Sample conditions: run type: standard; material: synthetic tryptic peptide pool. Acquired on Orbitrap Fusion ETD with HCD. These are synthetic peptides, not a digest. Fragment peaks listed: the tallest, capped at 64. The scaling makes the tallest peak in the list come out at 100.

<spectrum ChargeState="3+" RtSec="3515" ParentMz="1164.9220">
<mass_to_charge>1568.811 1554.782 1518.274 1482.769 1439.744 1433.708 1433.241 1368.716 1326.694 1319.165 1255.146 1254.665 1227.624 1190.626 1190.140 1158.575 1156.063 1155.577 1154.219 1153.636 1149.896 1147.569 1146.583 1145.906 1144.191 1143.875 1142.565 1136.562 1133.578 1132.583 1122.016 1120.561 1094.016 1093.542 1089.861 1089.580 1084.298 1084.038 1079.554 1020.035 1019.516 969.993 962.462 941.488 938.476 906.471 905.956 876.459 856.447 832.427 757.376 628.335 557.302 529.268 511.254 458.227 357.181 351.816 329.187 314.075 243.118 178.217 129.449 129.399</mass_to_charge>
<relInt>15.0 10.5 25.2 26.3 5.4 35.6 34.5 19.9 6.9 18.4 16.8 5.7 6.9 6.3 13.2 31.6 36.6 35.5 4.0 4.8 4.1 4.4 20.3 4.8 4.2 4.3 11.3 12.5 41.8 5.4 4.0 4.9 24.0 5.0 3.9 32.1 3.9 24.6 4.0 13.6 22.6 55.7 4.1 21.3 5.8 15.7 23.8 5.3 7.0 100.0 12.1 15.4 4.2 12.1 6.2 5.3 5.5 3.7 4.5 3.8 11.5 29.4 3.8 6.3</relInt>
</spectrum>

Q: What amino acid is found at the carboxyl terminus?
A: That is arginine (R).

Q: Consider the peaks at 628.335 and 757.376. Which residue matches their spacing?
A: The distance between the peaks is 129.041, which fits the residue mass of glutamate (E), 129.043.

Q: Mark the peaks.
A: 329.187: a4, 357.181: b4, 458.227: b5, 511.254: b6-H2O, 529.268: b6, 628.335: b7, 757.376: b8, 832.427: y14²⁺, 856.447: b9, 876.459: y7, 905.956: y15²⁺, 906.471: y15²⁺+i, 941.488: y16²⁺, 969.993: y17²⁺, 1019.516: y18²⁺, 1020.035: y18²⁺+i, 1084.038: y19²⁺, 1133.578: y20²⁺, 1190.140: y21²⁺, 1190.626: y21²⁺+i, 1227.624: b12, 1254.665: y22²⁺, 1319.165: y23²⁺, 1326.694: b13, 1368.716: y24²⁺, 1433.241: y25²⁺, 1482.769: y26²⁺, 1518.274: y27²⁺, 1554.782: b15, 1568.811: y28²⁺

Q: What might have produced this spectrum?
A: AADVTAVEVEEIVEVGAFPPEDIHVPNIYVDR
ID confidence: firm

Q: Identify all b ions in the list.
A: b4, b5, b6, b7, b8, b9, b12, b13 and b15.